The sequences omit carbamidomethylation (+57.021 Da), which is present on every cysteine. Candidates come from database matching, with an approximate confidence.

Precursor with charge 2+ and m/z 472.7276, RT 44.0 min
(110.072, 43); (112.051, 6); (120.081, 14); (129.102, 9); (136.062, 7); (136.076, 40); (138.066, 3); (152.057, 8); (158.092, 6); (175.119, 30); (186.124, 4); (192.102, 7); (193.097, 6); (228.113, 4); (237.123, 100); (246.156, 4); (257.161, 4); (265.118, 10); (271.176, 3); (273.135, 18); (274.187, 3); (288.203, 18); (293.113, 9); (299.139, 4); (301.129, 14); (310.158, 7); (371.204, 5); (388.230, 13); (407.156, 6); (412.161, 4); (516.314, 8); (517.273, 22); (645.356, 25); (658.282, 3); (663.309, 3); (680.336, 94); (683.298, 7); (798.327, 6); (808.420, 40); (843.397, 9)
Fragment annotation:
Y immonium	136.076
y1-17	158.092
y1	175.119
a2	237.123
y2-17	257.161
b2	265.118
y2	274.187
YE internal	293.113
y3-17	371.204
y3	388.230
YEN internal	407.156
y4	517.273
y5-17	663.309
y5	680.336
y6	843.397
Proposed peptides:
#1 TYYENVR (99%)
Molecular formula: C42H61N11O14; Explained intensity: 56%; Bonds covered: 6 of 6; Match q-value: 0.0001; From protein: Msx2-interacting protein (Spen, Q62504); Protein positions: 655-661; Organism: Mus musculus; Order not shown by the fragments: none
Probable second peptide in the scan: HYEVEIR (2+, m/z 473.24): y2 288.203, b2 301.129, y4 516.314, y5 645.356, b5 658.282, y6 808.420

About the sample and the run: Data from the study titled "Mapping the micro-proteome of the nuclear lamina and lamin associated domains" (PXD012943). The sample derives from Mus musculus. Nuclei isolated, lysed in urea, trypsin digested, biotinylated peptides enriched with anti-biotin antibody (BioSITe), C18 desalted; nanoLC-MS/MS on Orbitrap Fusion Lumos, 95 min gradient, HCD. The protease here was trypsin. Which fragmentation method? HCD.